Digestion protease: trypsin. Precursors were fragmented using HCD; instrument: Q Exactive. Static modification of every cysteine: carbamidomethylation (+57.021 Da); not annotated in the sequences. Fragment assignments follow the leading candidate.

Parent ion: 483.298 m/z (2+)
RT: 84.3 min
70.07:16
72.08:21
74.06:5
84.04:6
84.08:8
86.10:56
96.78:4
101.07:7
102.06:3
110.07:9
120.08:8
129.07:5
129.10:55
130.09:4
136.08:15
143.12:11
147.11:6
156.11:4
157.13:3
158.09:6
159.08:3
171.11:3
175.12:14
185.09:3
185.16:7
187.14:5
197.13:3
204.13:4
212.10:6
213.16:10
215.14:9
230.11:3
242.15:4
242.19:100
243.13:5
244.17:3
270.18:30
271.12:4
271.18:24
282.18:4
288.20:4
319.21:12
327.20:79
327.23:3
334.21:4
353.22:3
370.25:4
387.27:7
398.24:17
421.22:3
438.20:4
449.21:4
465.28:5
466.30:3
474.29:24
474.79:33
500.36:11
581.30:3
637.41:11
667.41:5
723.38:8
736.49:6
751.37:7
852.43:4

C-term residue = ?
R (arginine).

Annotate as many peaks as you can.
mz,ion
72.08,imm(V)
74.06,imm(T)
84.04,imm(Q-NH3)
86.10,imm(L/I)
101.07,a1+
110.07,imm(H)
158.09,y1-NH3+
175.12,y1+
212.10,b2-H2O+
230.11,b2+
271.18,y2-NH3+
288.20,y2+
319.21,y5++
370.25,y3-NH3+
387.27,y3+
449.21,b4-NH3+
474.29,prec-H2O++
474.79,prec-NH3++
500.36,y4+
637.41,y5+
736.49,y6+

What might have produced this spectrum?
QTVHLVLR
Estimated confidence: 99%